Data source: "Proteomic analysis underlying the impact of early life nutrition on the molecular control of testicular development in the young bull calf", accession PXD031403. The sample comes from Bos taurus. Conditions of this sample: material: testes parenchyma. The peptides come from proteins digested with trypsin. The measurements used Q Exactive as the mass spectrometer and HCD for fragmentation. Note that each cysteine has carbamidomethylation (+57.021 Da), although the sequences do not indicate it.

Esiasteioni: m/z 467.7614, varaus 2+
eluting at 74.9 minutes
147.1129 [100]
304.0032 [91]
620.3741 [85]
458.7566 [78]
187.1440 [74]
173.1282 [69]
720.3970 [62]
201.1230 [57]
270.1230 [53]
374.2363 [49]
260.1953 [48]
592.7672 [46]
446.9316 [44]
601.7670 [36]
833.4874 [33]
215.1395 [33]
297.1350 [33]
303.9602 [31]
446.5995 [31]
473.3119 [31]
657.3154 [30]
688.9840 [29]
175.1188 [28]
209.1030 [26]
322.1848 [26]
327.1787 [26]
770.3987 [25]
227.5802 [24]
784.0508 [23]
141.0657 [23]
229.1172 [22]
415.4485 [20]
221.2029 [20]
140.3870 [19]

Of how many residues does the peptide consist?
A total of 7 residues.

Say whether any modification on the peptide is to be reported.
None.

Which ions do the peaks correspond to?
{"y1+": 147.1129, "y2+": 260.1953, "y3+": 374.2363, "y4+": 473.3119, "y5+": 620.3741, "b2-H2O+": 297.1350, "b5-H2O+": 657.3154, "b6-H2O+": 770.3987, "p-H2O++": 458.7566}

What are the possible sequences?
1) QWFVNLK	98%

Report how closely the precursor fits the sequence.
Calculation gives m/z 467.7609, hence an error of +1.1 ppm.

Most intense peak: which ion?
For m/z 147.1129, the assignment is y1+: the last residue (K), charge 1+.

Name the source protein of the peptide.
PAX3 and PAX7 binding protein 1 (PAXBP1, F1MBJ4), residues 840 to 846; the same sequence is also encoded elsewhere (other genes: 1).

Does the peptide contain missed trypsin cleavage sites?
No site was missed.